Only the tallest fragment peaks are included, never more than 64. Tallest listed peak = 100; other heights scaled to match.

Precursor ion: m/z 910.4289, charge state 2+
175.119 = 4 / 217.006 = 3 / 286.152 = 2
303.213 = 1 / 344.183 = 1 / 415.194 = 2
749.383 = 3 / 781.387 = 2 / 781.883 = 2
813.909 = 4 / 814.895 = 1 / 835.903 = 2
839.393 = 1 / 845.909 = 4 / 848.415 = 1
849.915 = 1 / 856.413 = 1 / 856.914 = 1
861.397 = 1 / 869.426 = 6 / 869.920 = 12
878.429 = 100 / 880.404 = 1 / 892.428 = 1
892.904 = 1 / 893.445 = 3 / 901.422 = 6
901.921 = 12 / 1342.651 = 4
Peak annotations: 175.119 -> y(1); 286.152 -> y(2)-17; 415.194 -> b(3); 749.383 -> y(12)-64(2+); 781.387 -> y(12)(2+); 781.883 -> y(12)(2+) 13C; 813.909 -> y(13)-64(2+); 845.909 -> y(13)(2+); 878.429 -> prec-64(2+); 892.428 -> y(7)-64; 901.422 -> prec-18(2+); 901.921 -> prec-17(2+)
Call: EERQAHLTNQYM(ox)QR (probable)
Modified residues: oxidation on M12 | Mass error: +0.1 ppm | Share of listed intensity explained: 76% | From protein: Polyadenylate-binding protein 1 (Pabpc1, P29341) | Position in protein: 372-385 | Neutral mass: 1818.843 Da | Residues the ladder does not order: Q4-Q13

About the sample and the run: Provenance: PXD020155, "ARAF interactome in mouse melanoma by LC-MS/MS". The sample was taken from Mus musculus. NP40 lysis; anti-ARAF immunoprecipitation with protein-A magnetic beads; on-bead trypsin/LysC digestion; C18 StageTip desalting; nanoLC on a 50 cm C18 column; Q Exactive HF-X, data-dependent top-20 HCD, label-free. Sample details: strain: NRAS-mutated mouse melanoma cells; material: cultured melanoma cells; medium: HAM F-12 with 10% fetal bovine serum; extract: anti-ARAF immunoprecipitation, on-bead tryptic digest. enzyme=trypsin. Instrument: Q Exactive HF-X; fragmentation: HCD.